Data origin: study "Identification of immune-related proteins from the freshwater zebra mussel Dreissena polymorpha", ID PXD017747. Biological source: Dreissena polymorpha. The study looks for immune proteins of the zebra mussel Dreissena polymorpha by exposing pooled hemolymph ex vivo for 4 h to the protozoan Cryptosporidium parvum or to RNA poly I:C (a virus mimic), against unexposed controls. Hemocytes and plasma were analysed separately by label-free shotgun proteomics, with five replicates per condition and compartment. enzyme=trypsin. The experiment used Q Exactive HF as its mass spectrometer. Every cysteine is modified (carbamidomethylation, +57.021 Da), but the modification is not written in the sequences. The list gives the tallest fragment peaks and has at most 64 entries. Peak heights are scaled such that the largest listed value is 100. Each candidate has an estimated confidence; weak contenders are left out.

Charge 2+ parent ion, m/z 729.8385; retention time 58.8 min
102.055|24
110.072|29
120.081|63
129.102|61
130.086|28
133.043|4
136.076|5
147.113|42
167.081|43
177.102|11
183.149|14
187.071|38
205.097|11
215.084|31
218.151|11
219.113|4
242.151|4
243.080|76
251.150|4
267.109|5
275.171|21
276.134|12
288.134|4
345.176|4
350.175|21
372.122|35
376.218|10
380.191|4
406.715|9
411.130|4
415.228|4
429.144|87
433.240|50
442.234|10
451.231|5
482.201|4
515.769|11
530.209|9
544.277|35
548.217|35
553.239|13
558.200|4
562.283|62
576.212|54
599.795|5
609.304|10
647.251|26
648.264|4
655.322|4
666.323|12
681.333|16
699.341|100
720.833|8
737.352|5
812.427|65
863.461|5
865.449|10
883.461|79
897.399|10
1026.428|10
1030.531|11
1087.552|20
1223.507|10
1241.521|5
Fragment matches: y1 +K (147.113); y2 +A (218.151); y3 +G (275.171); y4 +T (376.218); y5 +G (433.240); y6 +E (562.283); y7 +H (699.341); y7 2+ (350.175); y8 +L (812.427); y8 2+ (406.715); y9 +A (883.461); y9 2+ (442.234); y10 +F (1030.531); y10 2+ (515.769); y11 +G (1087.552); y11 2+ (544.277); b2 +[Gln->pyro-Glu]-QM (243.080); b3 +E (372.122); b4 +G (429.144); b5 +F (576.212); b6 +A (647.251); b8 +LH (897.399); b9 +E (1026.428); b12 +GTG (1241.521); y1-H2O (129.102); y1-NH3 (130.086); y5-H2O (415.228); y7-H2O (681.333); y9-H2O (865.449); y12-H2O 2+ (599.795); b4-H2O (411.130); b5-H2O (558.200); b12-H2O (1223.507); b13-NH3 2+ (648.264); a2 (215.084); a5 (548.217); prec-H2O 2+ (720.833); internal GF-CO (177.102); internal EG (187.071); internal GF (205.097); internal FA (219.113); internal LH (251.150); internal HE (267.109); internal GFA (276.134); internal LHE (380.191); internal ALHE (451.231); E immonium (102.055); H immonium (110.072); F immonium (120.081)
Proposed peptide: [Gln->pyro-Glu]-QMEGFALHEGTGAK (confidence 0.99)
Modifications: cyclisation to pyroglutamate on the N-terminus | Chemical formula: C63H95N17O21S | Calculated mass: 1457.6609 Da | Precursor mass error: +1.1 ppm | Cleavages seen: 12 of 13 | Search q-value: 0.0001 | Precursor neutral mass: 1457.662 Da | Residues whose order the peaks leave open: Q1-M2